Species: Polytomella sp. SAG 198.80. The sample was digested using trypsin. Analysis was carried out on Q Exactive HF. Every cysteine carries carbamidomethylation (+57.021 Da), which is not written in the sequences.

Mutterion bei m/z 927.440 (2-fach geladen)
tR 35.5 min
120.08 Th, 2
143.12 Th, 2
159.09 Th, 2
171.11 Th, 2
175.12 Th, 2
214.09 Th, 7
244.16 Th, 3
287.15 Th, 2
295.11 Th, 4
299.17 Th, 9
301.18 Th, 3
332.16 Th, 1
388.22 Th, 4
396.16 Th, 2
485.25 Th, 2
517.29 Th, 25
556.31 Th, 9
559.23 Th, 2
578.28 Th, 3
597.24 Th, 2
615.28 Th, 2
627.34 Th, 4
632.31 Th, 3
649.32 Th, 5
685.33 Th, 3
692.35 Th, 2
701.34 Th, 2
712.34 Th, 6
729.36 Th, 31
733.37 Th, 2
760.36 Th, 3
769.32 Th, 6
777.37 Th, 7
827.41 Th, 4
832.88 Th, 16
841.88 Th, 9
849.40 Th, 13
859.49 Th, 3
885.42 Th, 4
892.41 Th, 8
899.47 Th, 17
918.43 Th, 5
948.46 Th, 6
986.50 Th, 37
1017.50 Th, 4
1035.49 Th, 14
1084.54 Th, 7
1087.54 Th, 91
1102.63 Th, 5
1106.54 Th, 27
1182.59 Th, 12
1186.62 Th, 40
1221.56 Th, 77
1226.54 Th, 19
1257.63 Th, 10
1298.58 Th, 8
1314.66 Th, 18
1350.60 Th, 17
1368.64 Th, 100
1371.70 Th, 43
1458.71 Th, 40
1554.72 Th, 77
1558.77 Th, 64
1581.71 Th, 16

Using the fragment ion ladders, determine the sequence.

Neutral mass 1852.865 Da (precursor m/z 927.440, 2+).

Start at 19.018 (water plus a proton) and follow the y series from the C-terminus:
y1 175.12: +156.10 = R
y(n) 517.29: +342.17 = tentatively R + W, order unknown
y(n) 632.31: +115.02 = D
y(n) 729.36: +97.05 = P
y(n) 899.47: +170.11 = tentatively A + V, or G + L/I, order unknown
y(n) 986.50: +87.03 = S
y(n) 1087.54: +101.04 = T
y(n) 1186.62: +99.08 = V
y(n) 1371.70: +185.08 = tentatively A + N, or G + Q, order unknown
y(n) 1458.71: +87.01 = S
Difference between MH+ and the last y ion: 395.16 = an unassigned stretch

b ladder (N-terminus first), start = proton (1.007):
b2 295.11: +294.10 = tentatively F + M(+15.99), or M + Y, order unknown
b3 396.16: +101.05 = T
b(n) 597.24: +201.08 = tentatively N + S, order unknown

Across the two ladders, b 597.24 to the complement of y 1371.70: 114.06 = possibly N, or G + G
Across the two ladders, b 597.24 to the complement of y 1186.62: 71.02 = A

So far the sequence reads [gap 294.10]TS[gap 114.06]AVTS[gap 170.11]PD[gap 342.17]R, with masses in place of the unread parts.

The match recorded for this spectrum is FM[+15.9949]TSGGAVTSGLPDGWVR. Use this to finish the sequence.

The gap of 294.10 is FM[+15.9949], calculated 294.104.
The gap of 114.06 is GG, calculated 114.043.
The gap of 170.11 is GL, calculated 170.106.
The gap of 342.17 is GWV, calculated 342.169.
Calculated mass 1852.878 Da; observed 1852.865 Da.

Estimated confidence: 99%
Peaks accounted for: y10 (1087.54), y14 (1371.70), y11 (1186.62), y15 (1458.71), y9 (986.50), y6 (729.36), y4 (517.29), y13 (1314.66), y8 (899.47), y12 (1257.63), y6-NH3 (712.34), y13-NH3++ (649.32), precursor-H2O++ (918.43), b2 (295.11), y5 (632.31), imm F (120.08), y1 (175.12), b6 (597.24), y5-NH3 (615.28), b3 (396.16), imm W (159.09), y9-NH3++ (485.25), b3-CH4SO (332.16)